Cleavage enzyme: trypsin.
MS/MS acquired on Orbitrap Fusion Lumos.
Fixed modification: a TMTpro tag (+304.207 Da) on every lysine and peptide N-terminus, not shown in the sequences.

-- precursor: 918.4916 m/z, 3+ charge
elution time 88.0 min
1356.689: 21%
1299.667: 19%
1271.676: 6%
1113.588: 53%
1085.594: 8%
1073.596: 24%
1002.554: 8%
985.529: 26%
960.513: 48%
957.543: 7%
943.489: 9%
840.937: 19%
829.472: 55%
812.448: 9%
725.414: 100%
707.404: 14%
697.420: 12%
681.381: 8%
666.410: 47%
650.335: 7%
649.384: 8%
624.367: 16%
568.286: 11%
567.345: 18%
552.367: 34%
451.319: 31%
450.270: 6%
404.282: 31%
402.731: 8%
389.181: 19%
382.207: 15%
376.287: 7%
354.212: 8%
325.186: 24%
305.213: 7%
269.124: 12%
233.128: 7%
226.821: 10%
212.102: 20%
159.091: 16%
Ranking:
* VYGTPYQWGPNLLMYNTK 99%
Chemical formula: C117[13C]14H195N25[15N]4O33S; Theoretical neutral mass: 2752.4544 Da; Precursor error: -0.5 ppm; Intensity explained: 88%; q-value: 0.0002; Precursor neutral mass: 2752.453 Da
Identified fragments:
1356.689: 21% b9
1299.667: 19% b8
1271.676: 6% a8
1113.588: 53% b7
1085.594: 8% a7
1073.596: 24% y6
1002.554: 8% ?
985.529: 26% b6
960.513: 48% y5
957.543: 7% ?
943.489: 9% y5-NH3
840.937: 19% ?
829.472: 55% y4
812.448: 9% y4-NH3
725.414: 100% b4
707.404: 14% b4-H2O
697.420: 12% a4
681.381: 8% ?
666.410: 47% y3
650.335: 7% ?
649.384: 8% y3-NH3
624.367: 16% b3
568.286: 11% ?
567.345: 18% b2
552.367: 34% y2
451.319: 31% y1
450.270: 6% ?
404.282: 31% b1
402.731: 8% ?
389.181: 19% int. PYQ
382.207: 15% int. GPNL
376.287: 7% a1
354.212: 8% ?
325.186: 24% int. PNL
305.213: 7% intact tag
269.124: 12% int. GPN
233.128: 7% ?
226.821: 10% ?
212.102: 20% int. PN
159.091: 16% W immonium